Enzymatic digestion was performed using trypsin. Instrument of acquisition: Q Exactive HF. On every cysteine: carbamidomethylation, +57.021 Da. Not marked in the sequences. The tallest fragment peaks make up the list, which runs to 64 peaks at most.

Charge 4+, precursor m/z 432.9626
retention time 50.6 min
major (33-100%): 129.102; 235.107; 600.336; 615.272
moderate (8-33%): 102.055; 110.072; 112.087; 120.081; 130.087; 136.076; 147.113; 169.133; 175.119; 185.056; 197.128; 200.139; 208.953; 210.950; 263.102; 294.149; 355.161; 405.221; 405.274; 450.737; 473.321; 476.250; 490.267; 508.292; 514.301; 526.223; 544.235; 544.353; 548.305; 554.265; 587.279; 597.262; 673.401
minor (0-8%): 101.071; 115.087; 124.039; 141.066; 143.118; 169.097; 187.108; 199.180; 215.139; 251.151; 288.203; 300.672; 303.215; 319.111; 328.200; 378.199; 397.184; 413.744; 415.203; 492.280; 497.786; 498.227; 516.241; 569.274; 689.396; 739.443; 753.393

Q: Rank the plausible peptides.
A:
#1 EREEAVDFAKPYM[Oxidation]K - 0.99

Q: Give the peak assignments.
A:
- y(1) +K, 147.113
- y(2) +M[Oxidation], 294.149
- y(4) +PY, 554.265
- y(6) +AK, 753.393
- y(7)++ +F, 450.737
- b(4), 544.235
- b(5) +A, 615.272
- y(1)-H2O, 129.102
- y(1)-NH3, 130.087
- y(4)-CH4SO, 490.267
- y(6)-CH4SO, 689.396
- b(3)-H2O, 397.184
- b(4)-H2O, 526.223
- b(5)-H2O, 597.262
- a(1), 102.055
- a(4), 516.241
- a(5), 587.279
- imm R-NH3, 112.087
- imm F, 120.081
- imm Y, 136.076

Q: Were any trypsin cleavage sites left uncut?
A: Yes, 1; the enzyme did not cut after R2.

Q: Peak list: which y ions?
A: y1, y2, y4, y6 and y7.